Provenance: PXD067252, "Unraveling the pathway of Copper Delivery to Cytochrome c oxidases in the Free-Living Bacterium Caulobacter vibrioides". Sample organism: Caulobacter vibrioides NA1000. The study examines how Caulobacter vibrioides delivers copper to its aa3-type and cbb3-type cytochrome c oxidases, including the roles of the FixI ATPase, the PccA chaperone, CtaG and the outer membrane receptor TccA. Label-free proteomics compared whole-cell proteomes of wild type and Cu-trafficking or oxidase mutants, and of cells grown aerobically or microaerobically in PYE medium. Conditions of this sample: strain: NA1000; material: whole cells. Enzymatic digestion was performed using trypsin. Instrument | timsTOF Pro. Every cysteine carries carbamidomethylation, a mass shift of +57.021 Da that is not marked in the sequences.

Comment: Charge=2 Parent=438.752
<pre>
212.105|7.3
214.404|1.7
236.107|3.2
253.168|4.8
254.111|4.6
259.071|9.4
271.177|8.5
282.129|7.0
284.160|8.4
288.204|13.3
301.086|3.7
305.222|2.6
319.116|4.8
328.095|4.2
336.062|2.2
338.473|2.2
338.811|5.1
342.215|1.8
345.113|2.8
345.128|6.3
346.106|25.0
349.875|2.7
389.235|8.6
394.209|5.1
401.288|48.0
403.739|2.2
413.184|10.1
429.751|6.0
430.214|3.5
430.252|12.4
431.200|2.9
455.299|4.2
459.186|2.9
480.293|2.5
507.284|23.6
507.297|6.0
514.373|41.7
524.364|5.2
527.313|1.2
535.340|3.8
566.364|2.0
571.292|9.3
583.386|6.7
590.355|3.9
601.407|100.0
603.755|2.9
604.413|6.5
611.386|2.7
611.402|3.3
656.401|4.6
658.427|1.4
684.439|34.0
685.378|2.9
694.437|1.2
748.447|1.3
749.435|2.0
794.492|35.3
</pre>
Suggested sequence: QM[Oxidation]SLLLR [almost certain]
Calculated monoisotopic mass: 875.4899 Da
Bonds covered: 5 of 6
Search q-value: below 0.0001
Protein's organism: Caulobacter vibrioides
Precursor neutral mass: 875.489 Da
Stretches of unproven order: L6-R7
Fragment matches:
- y(5), 601.407
- y(3), 401.288
- y(4), 514.373
- y(6)-CH4SO, 684.439
- b(3)-NH3, 346.106
- y(2), 288.204
- b(5)-H2O, 571.292
- y(2)-NH3, 271.177
- b(2)-CH4SO, 212.105
- b(3)-H2O, 345.128
- prec-H2O 2+, 429.751
- y(6), 748.447